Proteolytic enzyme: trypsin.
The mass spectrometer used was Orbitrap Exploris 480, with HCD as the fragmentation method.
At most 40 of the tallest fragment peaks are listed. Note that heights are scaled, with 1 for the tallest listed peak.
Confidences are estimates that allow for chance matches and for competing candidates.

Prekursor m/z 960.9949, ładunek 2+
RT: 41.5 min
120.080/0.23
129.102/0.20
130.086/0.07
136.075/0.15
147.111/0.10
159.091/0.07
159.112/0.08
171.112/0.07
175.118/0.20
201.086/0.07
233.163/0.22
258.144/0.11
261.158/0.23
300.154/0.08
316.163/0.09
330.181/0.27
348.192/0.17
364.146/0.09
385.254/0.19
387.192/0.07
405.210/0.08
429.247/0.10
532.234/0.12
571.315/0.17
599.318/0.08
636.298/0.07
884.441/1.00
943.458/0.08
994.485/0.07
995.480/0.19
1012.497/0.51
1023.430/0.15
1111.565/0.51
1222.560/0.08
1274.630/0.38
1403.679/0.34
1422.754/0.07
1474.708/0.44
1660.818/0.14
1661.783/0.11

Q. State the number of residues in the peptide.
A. Its length is 17 residues.

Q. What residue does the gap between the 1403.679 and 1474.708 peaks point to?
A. They sit 71.029 apart, and that matches alanine (A) (residue mass 71.037).

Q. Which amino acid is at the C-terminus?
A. The residue is arginine (R).

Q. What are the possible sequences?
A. IFSVAEYVQPSEGEPIR
Certainty: strong, 90%

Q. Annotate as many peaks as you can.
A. 884.441 (y8), 1111.565 (y10), 1012.497 (y9), 1474.708 (y13), 1274.630 (y11), 1403.679 (y12), 330.181 (b3-H2O), 261.158 (b2), 120.080 (immonium F), 233.163 (a2), 175.118 (y1), 385.254 (y3), 995.480 (y9-NH3), 348.192 (b3), 571.315 (y5), 136.075 (immonium Y), 1660.818 (y15), 258.144 (int. SVA), 429.247 (b4-H2O), 364.146 (int. AEY), 405.210 (int. FSVA), 300.154 (int. VAE), 201.086 (int. AE), 171.112 (int. VA), 994.485 (y9-H2O)

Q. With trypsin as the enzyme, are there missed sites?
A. The peptide contains none.

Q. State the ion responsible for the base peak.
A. m/z 884.441 corresponds to y8, i.e. the last 8 residues (PSEGEPIR), charge 1+.

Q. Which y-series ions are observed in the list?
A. y1, y3, y5, y8, y9, y10, y11, y12, y13 and y15.

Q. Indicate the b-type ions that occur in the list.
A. b2 and b3.